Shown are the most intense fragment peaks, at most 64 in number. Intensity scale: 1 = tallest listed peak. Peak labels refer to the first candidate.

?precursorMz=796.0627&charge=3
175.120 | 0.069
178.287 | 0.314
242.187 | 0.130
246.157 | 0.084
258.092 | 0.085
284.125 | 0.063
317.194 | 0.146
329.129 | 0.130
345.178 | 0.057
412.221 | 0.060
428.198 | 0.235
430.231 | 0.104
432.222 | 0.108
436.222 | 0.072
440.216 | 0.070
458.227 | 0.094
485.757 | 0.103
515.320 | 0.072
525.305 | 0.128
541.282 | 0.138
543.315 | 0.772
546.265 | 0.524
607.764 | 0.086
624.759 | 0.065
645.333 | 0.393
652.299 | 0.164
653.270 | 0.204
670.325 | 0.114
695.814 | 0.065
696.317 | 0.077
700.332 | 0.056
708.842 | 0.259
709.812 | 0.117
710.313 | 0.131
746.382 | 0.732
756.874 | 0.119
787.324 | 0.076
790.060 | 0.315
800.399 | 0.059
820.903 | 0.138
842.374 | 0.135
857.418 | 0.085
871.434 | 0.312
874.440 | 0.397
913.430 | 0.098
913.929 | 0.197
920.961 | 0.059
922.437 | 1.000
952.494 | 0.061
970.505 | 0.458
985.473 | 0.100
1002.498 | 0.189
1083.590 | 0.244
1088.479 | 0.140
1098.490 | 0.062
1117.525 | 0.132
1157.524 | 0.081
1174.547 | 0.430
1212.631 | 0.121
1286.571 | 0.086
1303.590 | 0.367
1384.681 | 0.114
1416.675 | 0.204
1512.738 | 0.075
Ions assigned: 175.120 -> y1; 242.187 -> b2; 246.157 -> y2; 258.092 -> internal PC[Carbamidomethyl]; 317.194 -> y3; 329.129 -> internal PC[Carbamidomethyl]A; 428.198 -> internal VPC[Carbamidomethyl]A; 430.231 -> internal KDSV; 432.222 -> y4; 436.222 -> b8++; 485.757 -> b9++; 515.320 -> a5; 525.305 -> b5-H2O; 541.282 -> internal PC[Carbamidomethyl]AVI; 543.315 -> b5; 546.265 -> y5; 645.333 -> y6; 652.299 -> y12++; 670.325 -> internal PC[Carbamidomethyl]AVIE; 700.332 -> y13-NH3++; 708.842 -> y13++; 746.382 -> y7; 756.874 -> b14++; 790.060 -> p-H2O+++; 800.399 -> b7; 820.903 -> b15++; 857.418 -> y8-NH3; 871.434 -> b8; 874.440 -> y8; 913.430 -> y17-H2O++; 913.929 -> y17-NH3++; 920.961 -> b17++; 922.437 -> y17++; 952.494 -> b9-H2O; 970.505 -> b9; 985.473 -> y9-NH3; 1002.498 -> y9; 1083.590 -> b10; 1117.525 -> y10; 1157.524 -> y11-NH3; 1174.547 -> y11; 1212.631 -> b11; 1286.571 -> y12-NH3; 1303.590 -> y12; 1384.681 -> b13; 1416.675 -> y13; 1512.738 -> b14
Ranking:
- LKDSVPC[Carbamidomethyl]AVIEGDQQTVNDAAR - firm
Chemical formula: C98H164N30O37S | Mass error: +2.9 ppm | Bond coverage: 17 of 21 | Residues whose order the peaks leave open: L1-K2, D3-V5, P6-C7

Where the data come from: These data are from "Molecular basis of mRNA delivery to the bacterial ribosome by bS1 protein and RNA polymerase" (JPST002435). The sample originates from Escherichia coli. Recorded for this sample: fraction: peptide SEC fraction 9. The peptides come from proteins digested with trypsin. MS instrument: Orbitrap Fusion Lumos | fragmentation: HCD.